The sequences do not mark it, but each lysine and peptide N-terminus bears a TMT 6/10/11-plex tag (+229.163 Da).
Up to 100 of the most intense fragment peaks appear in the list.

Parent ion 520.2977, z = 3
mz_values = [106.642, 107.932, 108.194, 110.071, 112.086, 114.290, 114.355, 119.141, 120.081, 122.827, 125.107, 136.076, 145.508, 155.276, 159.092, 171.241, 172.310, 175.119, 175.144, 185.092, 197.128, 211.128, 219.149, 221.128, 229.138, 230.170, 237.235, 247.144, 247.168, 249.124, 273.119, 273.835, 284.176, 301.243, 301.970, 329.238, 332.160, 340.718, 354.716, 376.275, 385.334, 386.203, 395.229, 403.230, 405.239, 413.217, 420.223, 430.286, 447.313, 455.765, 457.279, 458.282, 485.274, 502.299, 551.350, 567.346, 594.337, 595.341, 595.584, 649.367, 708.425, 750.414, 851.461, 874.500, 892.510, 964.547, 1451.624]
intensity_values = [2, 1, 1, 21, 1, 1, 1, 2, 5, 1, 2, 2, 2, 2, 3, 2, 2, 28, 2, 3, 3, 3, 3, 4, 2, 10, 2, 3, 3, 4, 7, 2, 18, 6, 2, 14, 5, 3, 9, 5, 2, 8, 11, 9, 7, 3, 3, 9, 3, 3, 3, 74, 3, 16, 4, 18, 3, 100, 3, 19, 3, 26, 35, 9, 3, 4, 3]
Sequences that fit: {"VEHLTTFVLDR": "very strong"}
Mods: only the fixed ones
Theoretical neutral mass: 1557.8718 Da
Mass error: -0.3 ppm
Share of listed intensity explained: 78%
Cleavages seen: 9 of 10
Order taken from the database: L9-D10
Fragment matches:
ion	m/z
b3	595.341
b2	458.282
y7	851.461
y1	175.119
y6	750.414
imm(H)	110.071
y5	649.367
a3	567.346
y4	502.299
b1	329.238
intact tag	230.170
b4++	354.716
a2	430.286
y3	403.230
y3-NH3	386.203
b5++	405.239
y2-NH3	273.119
a1	301.243
imm(F)	120.081
int TF	249.124
y8	964.547
int TF-CO	221.128
b4	708.425
int FV-CO	219.149
y4-NH3	485.274
b6-H2O	892.510
int FV	247.144
b6++	455.765
imm(R-NH3)	112.086

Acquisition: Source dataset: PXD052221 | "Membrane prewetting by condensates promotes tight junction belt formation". Sample from Canis lupus familiaris. The sample: strain: MDCK-II. The proteins were cleaved with trypsin. MS instrument: Orbitrap Fusion Lumos.